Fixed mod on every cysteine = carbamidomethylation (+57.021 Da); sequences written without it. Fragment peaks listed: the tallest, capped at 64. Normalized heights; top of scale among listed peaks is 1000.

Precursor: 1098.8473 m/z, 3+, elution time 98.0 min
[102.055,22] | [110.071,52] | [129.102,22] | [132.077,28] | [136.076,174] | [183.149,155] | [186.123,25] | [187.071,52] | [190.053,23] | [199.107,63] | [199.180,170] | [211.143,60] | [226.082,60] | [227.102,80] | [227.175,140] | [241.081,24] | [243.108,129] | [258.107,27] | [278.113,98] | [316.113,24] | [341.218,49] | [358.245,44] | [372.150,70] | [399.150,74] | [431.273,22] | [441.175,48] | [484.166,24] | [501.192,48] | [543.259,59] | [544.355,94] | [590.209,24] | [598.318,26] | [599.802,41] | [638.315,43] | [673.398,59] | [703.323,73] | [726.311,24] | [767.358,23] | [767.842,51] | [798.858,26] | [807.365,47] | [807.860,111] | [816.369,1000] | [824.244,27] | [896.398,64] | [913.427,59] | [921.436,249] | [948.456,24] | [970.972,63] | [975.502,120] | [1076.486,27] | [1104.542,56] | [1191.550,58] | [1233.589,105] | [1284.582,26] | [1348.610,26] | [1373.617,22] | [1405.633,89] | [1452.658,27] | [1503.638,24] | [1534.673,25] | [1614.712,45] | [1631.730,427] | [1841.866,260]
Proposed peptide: LLNQEEGEYYN(+0.98)VPIPEGDEEGNMELRQK
How sure: 0.60
Could also be: LLNQEEGEYYNVPIPEGDEEGNMELRQK with an M+1 precursor [0.35]
Either deamidation, or the instrument picked a heavier isotope.
Source protein: Protein kinase C alpha type (PRKCA, P17252)
Species: Homo sapiens
Ions assigned, taking the likeliest candidate:
[102.055,22] Imm-E | [110.071,52] unknown | [129.102,22] y1-H2O | [132.077,28] unknown | [136.076,174] Imm-Y | [183.149,155] internal PI-CO | [186.123,25] unknown | [187.071,52] internal EG | [190.053,23] unknown | [199.107,63] internal PE-CO | [199.180,170] a2 | [211.143,60] internal PI | [226.082,60] unknown | [227.102,80] internal PE | [227.175,140] b2 | [241.081,24] unknown | [243.108,129] internal NQ | [258.107,27] internal QE | [278.113,98] unknown | [316.113,24] internal EEG | [341.218,49] b3 | [358.245,44] unknown | [372.150,70] internal NQE | [399.150,74] internal PEGD | [431.273,22] y3 | [441.175,48] unknown | [484.166,24] unknown | [501.192,48] internal NQEE | [543.259,59] unknown | [544.355,94] y4 | [590.209,24] unknown | [598.318,26] b5 | [599.802,41] unknown | [638.315,43] unknown | [673.398,59] y5 | [703.323,73] y12(2+) | [726.311,24] unknown | [767.358,23] b7-NH3 | [767.842,51] y13(2+) | [798.858,26] unknown | [807.365,47] y14-H2O(2+) | [807.860,111] y14-NH3(2+) | [816.369,1000] y14(2+) | [824.244,27] unknown | [896.398,64] b8-NH3 | [913.427,59] b8 | [921.436,249] y16(2+) | [948.456,24] unknown | [970.972,63] y17(2+) | [975.502,120] y8 | [1076.486,27] b9 | [1104.542,56] y9 | [1191.550,58] y20(2+) | [1233.589,105] y10 | [1284.582,26] y22(2+) | [1348.610,26] y11 | [1373.617,22] unknown | [1405.633,89] y12 | [1452.658,27] unknown | [1503.638,24] unknown | [1534.673,25] y13 | [1614.712,45] y14-NH3 | [1631.730,427] y14 | [1841.866,260] y16

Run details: This one is from Homo sapiens. Sample conditions: material: T lymphocyte nuclei; extract: TiO2 phosphopeptide enrichment; silac mix: resting vs IL-2 stimulated 5 min. The protein sample was treated with trypsin for digestion. Fragmentation mode: HCD.